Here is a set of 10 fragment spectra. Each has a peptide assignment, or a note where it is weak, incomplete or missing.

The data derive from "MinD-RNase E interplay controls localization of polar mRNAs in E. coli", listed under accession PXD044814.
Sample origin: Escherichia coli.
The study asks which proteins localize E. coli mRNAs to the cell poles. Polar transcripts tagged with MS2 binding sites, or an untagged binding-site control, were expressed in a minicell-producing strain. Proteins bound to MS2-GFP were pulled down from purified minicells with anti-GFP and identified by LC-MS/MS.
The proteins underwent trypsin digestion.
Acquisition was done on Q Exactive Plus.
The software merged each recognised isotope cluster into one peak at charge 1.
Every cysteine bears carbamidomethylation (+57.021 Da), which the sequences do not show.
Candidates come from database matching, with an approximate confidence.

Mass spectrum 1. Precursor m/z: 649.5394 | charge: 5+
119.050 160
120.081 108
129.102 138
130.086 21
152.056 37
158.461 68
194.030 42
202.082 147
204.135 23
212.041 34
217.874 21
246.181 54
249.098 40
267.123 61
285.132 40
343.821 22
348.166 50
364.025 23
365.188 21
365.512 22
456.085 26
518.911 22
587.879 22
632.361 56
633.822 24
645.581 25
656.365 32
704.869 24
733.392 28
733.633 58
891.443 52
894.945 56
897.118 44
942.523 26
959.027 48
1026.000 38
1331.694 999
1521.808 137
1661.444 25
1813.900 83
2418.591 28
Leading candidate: SNIIKQLEQEQMKQDVPSFRPGDTVEVK - weak, 60% / other - weak, 40%
Fragment matches:
120.081  imm F
129.102  y1-H2O
130.086  y1-NH3
202.082  b2
246.181  y2
1331.694  y12
1521.808  y26++
1813.900  b15

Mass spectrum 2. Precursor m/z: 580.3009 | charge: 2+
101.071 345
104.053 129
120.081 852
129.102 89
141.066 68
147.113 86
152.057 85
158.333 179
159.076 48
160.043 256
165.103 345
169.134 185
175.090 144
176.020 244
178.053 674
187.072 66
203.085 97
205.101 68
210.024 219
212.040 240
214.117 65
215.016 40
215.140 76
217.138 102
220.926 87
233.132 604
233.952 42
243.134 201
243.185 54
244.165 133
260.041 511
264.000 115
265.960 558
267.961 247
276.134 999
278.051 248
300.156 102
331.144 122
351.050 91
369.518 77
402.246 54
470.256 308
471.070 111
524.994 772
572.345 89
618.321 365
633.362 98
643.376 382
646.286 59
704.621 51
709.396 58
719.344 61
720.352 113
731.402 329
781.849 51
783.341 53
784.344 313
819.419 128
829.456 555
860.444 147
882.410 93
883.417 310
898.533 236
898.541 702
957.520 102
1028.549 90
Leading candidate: MAQWASQLPK - very strong, 99%
Fragment matches:
101.071  imm Q
104.053  imm M
129.102  y1-H2O
147.113  y1
175.090  a2
203.085  b2
244.165  y2
331.144  b3
470.256  y8-H2O++
572.345  y5
643.376  y6
829.456  y7
957.520  y8
1028.549  y9

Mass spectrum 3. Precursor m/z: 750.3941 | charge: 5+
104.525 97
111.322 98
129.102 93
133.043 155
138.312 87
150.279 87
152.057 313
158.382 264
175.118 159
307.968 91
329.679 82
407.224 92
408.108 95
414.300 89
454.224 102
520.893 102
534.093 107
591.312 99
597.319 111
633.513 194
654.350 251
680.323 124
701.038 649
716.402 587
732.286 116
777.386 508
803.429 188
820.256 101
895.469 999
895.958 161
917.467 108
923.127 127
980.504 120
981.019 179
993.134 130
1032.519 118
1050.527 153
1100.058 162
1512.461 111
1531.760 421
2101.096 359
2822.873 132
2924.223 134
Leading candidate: ALKPLGREPHSVIGSSCIGASVIGGICNNSGGSLVQR - weak, 60% / other - weak, 40%
Fragment matches:
133.043  imm C(cam)
175.118  y1
597.319  b17+++
716.402  y7
803.429  y8
895.469  b17++
1531.760  y15
2101.096  b21-NH3

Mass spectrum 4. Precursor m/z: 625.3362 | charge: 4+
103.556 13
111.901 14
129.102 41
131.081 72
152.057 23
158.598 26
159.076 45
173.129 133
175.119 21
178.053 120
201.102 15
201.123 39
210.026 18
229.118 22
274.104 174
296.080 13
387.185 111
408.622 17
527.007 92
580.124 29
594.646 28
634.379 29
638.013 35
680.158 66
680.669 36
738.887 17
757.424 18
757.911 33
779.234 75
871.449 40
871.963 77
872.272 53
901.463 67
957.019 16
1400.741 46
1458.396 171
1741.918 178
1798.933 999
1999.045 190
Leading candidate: SADLISIGPMLQGMRKPVNDLSR - strong, 90%
Fragment matches:
131.081  a2
159.076  b2
173.129  internal IS-CO
175.119  y1
201.123  internal IS
229.118  internal DL
274.104  b3
387.185  b4
638.013  y17+++
757.424  y13++
871.449  y15++
1400.741  y12
1741.918  y15
1798.933  y16
1999.045  y18

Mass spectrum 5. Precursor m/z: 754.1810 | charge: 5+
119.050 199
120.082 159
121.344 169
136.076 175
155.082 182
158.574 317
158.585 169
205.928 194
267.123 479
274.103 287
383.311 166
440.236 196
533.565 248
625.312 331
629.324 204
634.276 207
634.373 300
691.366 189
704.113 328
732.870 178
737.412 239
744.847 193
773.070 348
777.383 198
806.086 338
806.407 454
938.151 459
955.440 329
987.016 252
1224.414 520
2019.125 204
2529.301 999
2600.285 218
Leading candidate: TGDVKQPNDPGEITNEVTPIKVGDTLYLCTAHQR - weak, 60% / other - weak, 40%
Fragment matches:
136.076  imm Y
274.103  b3
440.236  y3
629.324  b6
691.366  y18+++
806.086  y21+++
938.151  y25+++
955.440  b9
987.016  y17++
2529.301  y22

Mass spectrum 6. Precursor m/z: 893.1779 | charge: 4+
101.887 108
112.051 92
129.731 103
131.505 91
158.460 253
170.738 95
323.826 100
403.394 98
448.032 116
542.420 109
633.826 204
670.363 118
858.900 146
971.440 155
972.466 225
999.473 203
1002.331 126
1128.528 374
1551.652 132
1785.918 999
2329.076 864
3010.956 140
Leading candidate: AGHLTYLGDAEIGDNVNIGAGTITCNYDGANKFK - weak, 60% / other - weak, 40%
Fragment matches:
858.900  y16++
972.466  y18++
1128.528  b11
2329.076  y22

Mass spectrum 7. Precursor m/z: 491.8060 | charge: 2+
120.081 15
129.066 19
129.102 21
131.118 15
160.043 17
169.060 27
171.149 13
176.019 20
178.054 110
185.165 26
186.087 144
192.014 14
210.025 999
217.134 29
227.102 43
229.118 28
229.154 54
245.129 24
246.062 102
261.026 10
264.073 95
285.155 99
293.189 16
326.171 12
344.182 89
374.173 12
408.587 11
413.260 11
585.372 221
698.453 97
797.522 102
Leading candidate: GQVLPLVTR - strong, 90%
Fragment matches:
169.060  b2-NH3
186.087  b2
285.155  b3
293.189  y5++
585.372  y5
698.453  y6
797.522  y7

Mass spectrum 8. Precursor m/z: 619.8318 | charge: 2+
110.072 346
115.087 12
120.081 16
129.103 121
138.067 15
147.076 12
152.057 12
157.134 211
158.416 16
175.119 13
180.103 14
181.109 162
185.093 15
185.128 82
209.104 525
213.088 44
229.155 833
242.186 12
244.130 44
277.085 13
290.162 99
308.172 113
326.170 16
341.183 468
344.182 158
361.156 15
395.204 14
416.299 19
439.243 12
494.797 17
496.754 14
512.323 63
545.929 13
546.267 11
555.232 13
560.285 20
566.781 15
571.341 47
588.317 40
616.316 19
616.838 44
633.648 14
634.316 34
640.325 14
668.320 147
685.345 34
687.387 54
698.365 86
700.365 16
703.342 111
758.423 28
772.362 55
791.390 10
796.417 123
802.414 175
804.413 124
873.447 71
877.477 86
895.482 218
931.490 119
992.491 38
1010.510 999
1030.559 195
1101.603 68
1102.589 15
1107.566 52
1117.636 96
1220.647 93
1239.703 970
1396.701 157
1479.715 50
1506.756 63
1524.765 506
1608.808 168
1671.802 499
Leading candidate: HAVSCLKVDPL - very strong, 99%
Fragment matches:
110.072  imm H
181.109  a2
185.093  internal DP-CO
209.104  b2
213.088  internal DP
229.155  y2
242.186  internal LK
290.162  b3-H2O
308.172  b3
326.170  y3-H2O
344.182  y3
361.156  internal SCL
395.204  b4
439.243  b8-H2O++
496.754  b9-H2O++
555.232  b5
571.341  y5
640.325  a6
668.320  b6
796.417  b7
877.477  b8-H2O
895.482  b8
931.490  y8
992.491  b9-H2O
1010.510  b9
1030.559  y9
1101.603  y10
1107.566  b10

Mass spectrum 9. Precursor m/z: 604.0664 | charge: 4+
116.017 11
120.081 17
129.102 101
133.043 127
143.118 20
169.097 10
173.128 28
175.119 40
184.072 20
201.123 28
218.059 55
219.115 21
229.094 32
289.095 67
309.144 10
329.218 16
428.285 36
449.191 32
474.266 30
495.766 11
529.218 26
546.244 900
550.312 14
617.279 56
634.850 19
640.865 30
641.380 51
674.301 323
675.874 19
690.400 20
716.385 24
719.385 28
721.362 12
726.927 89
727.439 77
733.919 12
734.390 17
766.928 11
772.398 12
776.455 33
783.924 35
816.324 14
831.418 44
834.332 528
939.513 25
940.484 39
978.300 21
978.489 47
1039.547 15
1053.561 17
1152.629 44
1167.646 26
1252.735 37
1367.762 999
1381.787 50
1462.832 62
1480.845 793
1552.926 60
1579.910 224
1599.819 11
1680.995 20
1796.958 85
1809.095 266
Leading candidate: VTKVNVGGDRLLDIVCGAPNCR - very strong, 99%
Fragment matches:
133.043  imm C(cam)
169.097  internal AP
173.128  a2
175.119  y1
201.123  b2
218.059  internal CG
289.095  internal CGA
309.144  y5++
329.218  b3
428.285  b4
449.191  y3
529.218  y4-NH3
546.244  y4
617.279  y5
674.301  y6
675.874  b13-NH3++
772.398  y13++
834.332  y7
1252.735  b12
1367.762  b13
1462.832  b14-H2O
1480.845  b14
1579.910  b15
1796.958  b17

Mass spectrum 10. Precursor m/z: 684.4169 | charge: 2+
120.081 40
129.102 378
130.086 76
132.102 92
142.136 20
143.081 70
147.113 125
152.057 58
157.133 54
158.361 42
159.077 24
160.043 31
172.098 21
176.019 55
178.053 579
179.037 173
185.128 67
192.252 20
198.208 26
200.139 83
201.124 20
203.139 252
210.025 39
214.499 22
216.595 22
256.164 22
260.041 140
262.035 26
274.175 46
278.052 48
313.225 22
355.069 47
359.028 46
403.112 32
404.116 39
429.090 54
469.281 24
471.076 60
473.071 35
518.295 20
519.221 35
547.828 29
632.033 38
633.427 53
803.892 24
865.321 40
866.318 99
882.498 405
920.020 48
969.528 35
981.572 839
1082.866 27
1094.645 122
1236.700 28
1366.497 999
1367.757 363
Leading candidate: AKLIEQQAVIAAL - very strong, 99%
Fragment matches:
132.102  y1
185.128  y2-H2O
200.139  b2
203.139  y2
256.164  y3-H2O
274.175  y3
313.225  b3
547.828  b10++
882.498  b8
981.572  b9
1094.645  b10